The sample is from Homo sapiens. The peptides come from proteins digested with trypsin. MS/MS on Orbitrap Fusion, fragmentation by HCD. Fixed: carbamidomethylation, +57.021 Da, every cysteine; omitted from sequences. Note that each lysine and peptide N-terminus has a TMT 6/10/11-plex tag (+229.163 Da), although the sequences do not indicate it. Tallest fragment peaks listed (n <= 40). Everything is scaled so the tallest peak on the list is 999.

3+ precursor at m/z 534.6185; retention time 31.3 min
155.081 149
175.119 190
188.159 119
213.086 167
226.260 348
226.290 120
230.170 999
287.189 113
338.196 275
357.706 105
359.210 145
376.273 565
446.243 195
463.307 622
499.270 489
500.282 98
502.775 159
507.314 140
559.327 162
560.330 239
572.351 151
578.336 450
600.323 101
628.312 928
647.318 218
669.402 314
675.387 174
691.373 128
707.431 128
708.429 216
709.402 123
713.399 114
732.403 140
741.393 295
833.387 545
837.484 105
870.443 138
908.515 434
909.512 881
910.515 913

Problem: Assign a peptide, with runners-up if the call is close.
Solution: GPDELEGPDSK
Estimated confidence: very strong

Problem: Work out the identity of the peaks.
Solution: 230.170 (whole tag), 287.189 (b1), 338.196 (y4(2+)), 357.706 (y5-18(2+)), 376.273 (y1), 463.307 (y2), 499.270 (b3), 560.330 (y3-18), 578.336 (y3), 628.312 (b4), 675.387 (y4), 713.399 (a5), 732.403 (y5), 741.393 (b5), 870.443 (b6)

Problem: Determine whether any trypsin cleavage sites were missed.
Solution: Missed sites: 0.

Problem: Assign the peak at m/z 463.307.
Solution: m/z 463.307 is assigned as y2, that is, the last 2 residues (SK), charge 1+.

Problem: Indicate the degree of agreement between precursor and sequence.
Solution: The calculated value is m/z 534.6189, and the resulting error is -0.8 ppm.